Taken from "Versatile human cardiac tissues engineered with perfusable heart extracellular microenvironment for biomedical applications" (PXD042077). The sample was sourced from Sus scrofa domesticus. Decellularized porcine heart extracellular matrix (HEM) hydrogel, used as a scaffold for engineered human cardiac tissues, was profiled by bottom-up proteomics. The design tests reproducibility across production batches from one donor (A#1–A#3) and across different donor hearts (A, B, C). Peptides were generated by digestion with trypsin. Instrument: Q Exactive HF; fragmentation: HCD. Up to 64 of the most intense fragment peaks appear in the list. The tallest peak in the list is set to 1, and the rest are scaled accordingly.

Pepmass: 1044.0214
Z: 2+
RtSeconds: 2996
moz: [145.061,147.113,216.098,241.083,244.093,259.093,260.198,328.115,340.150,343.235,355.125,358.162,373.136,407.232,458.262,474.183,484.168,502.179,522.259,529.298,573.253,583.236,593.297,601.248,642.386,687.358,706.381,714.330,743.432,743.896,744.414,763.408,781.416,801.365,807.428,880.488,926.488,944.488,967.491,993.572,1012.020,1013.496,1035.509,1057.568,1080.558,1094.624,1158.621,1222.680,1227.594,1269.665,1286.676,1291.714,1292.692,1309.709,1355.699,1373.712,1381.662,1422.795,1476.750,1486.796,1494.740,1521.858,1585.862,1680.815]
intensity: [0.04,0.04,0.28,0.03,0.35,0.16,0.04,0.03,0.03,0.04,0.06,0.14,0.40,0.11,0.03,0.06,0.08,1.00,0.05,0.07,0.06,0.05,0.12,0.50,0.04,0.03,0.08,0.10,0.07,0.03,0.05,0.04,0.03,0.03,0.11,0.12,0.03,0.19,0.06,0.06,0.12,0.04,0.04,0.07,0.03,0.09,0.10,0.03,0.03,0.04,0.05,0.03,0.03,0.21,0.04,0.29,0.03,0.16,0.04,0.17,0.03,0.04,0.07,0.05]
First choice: (+57.02)-DAEEVISQTIHTIADM(+15.99)IK [70%]
Peak labels: b4 (502.18), b5 (601.25), b3 (373.14), b2 (244.09), y12 (1373.71), a2 (216.10), y12-CH4SO (1309.71), y8 (944.49), y13 (1486.80), internal EE (259.09), y13-CH4SO (1422.80), internal EEV (358.16), y8-CH4SO (880.49), y5 (593.30), parent-CH4SO^2 (1012.02), y7 (807.43), y3 (407.23), y10 (1158.62), b6 (714.33), y10-CH4SO (1094.62), y6 (706.38), b4-H2O (484.17), y5-CH4SO (529.30), y14 (1585.86), y9 (1057.57), y7-CH4SO (743.43), b3-H2O (355.13), a4 (474.18), a5 (573.25), y9-CH4SO (993.57), b5-H2O (583.24), y4 (522.26), b15 (1680.82), y11 (1286.68), y3-CH4SO (343.24), parent-NH3^2 (1035.51), y14-CH4SO (1521.86), y6-CH4SO (642.39), y1 (147.11), a1 (145.06), y12-H2O (1355.70), y2 (260.20), y13^2 (743.90), y12^2 (687.36), b12 (1381.66), internal EE-H2O (241.08), y11-CH4SO (1222.68), b7 (801.37), internal EEV-H2O (340.15), y4-CH4SO (458.26), b13 (1494.74)